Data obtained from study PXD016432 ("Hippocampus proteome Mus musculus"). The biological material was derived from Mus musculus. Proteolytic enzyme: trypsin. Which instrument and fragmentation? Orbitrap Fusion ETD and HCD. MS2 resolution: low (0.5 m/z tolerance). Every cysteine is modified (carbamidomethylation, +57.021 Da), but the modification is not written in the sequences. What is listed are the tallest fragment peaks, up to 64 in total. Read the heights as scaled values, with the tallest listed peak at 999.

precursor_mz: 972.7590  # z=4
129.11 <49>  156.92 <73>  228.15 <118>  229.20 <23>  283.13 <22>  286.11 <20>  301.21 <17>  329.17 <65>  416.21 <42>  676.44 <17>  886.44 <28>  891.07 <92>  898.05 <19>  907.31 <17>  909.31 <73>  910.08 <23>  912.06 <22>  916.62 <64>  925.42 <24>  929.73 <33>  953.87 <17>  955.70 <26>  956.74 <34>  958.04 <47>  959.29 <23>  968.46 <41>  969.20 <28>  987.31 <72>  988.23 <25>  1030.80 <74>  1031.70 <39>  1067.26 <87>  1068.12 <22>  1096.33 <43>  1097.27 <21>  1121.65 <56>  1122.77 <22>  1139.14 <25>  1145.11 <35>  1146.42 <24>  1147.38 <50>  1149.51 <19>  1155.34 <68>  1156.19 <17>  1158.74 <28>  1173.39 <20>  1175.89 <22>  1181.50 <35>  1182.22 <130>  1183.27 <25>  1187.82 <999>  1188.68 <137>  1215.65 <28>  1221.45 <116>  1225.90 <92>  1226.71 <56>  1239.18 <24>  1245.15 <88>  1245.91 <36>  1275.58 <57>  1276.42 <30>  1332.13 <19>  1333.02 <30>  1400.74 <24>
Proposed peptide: (+43.01)-LATPTYGDLNHLVSATMSGVTTSLRFPGQLNADLRK, 85% or something unlisted, 15%
PTMs: carbamylation on the N-terminus; Mass error: +1.8 ppm; Explained intensity: 22%; Cleavages seen: 8 of 35; Taxon: Mus musculus; Neutral mass: 3887.007 Da; Residues whose order the peaks leave open: P4-Y6, G7-V13, A15-M17, S18-D33, L34-K36
Assigned peaks: 156.92 b1, 228.15 b2, 301.21 a3, 329.17 b3, 416.21 y3, 1030.80 y19²⁺, 1067.26 y30³⁺, 1182.22 y22²⁺, 1221.45 y34³⁺, 1225.90 y23²⁺